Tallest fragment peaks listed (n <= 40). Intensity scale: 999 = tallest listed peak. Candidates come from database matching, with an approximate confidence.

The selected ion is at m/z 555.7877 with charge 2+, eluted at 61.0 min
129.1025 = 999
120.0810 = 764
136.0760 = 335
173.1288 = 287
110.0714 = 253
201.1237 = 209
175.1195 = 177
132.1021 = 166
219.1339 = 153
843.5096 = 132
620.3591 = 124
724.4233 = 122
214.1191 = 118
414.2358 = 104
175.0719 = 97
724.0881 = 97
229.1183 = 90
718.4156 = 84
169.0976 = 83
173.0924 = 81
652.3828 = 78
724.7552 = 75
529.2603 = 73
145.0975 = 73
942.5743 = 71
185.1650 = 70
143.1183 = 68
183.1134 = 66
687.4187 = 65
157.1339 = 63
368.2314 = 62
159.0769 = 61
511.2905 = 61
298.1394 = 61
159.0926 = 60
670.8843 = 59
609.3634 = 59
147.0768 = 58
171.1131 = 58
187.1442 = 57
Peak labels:
136.0760 → Y immonium
201.1237 → y2-H2O
132.1021 → y1
219.1339 → y2
173.0924 → b2
529.2603 → b5
145.0975 → a2
Top candidate: TAEQVYISSL
Match probability: 90%
Competing matches: none
Elemental formula: C49H79N11O18
Calculated monoisotopic mass: 1109.5605 Da
Precursor error: +0.4 ppm
Cleavages seen: 4 of 9
Source protein: 26S proteasome non-ATPase regulatory subunit 14 (PSMD14, O00487)
Location: 27-36
Precursor neutral mass: 1109.561 Da

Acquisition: Species in the dataset: Escherichia coli and Homo sapiens. Data were acquired on peptides that had not been treated with a protease. For these measurements the instrument was Orbitrap Exploris 480 and fragmentation was done by HCD.